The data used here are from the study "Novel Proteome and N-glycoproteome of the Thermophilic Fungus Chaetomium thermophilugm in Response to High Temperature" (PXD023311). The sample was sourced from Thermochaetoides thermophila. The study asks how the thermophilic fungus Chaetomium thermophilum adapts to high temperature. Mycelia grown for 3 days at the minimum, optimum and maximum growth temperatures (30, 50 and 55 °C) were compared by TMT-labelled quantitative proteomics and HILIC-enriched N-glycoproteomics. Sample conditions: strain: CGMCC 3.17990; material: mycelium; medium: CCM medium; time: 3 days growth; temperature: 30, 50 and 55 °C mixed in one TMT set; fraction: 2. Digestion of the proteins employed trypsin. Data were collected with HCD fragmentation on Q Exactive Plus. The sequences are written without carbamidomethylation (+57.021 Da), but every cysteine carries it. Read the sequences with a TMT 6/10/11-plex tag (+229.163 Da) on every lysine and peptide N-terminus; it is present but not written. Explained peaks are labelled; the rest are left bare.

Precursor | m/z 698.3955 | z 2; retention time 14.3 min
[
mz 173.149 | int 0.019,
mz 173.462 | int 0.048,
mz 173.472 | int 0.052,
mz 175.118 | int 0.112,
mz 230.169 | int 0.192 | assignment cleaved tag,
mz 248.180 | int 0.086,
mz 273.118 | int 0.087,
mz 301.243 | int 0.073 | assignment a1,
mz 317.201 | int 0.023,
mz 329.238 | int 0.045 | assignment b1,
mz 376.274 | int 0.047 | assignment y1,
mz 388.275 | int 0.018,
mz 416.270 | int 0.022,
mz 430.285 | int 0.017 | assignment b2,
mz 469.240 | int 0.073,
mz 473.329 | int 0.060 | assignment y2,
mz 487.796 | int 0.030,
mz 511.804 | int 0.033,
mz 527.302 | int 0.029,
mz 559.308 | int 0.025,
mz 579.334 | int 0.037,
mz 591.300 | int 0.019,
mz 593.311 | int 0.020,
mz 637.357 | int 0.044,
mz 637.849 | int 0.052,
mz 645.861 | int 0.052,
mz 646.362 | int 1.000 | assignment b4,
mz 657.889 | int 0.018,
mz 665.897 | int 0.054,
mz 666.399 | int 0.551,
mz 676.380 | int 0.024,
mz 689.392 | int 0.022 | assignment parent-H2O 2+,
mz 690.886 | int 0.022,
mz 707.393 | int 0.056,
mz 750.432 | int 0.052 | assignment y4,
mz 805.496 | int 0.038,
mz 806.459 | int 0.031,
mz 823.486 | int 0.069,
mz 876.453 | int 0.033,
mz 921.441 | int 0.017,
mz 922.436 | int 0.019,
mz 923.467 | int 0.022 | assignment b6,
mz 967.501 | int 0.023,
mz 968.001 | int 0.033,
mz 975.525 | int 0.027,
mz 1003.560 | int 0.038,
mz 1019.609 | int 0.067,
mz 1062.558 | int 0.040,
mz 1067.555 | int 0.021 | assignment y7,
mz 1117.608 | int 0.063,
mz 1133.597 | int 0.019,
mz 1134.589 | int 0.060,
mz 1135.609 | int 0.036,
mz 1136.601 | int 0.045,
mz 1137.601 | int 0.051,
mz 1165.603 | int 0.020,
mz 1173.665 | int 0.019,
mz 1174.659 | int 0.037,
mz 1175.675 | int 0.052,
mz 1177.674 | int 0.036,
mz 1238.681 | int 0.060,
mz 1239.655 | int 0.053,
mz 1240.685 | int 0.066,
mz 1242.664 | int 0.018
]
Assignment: VTTN(deam)YNPK (probable)
Modifications: deamidation on N4
Elemental formula: C57[13C]8H104N12[15N]2O19
Calculated mass: 1394.7811 Da
Explained intensity: 37%
From protein: Alpha-1,2-mannosyltransferase-like protein (CTHT_0037130, G0S7Q1)
Location: 93-100
Taxon: Chaetomium thermophilum
Residues whose order the peaks leave open: T3-N4, Y5-N6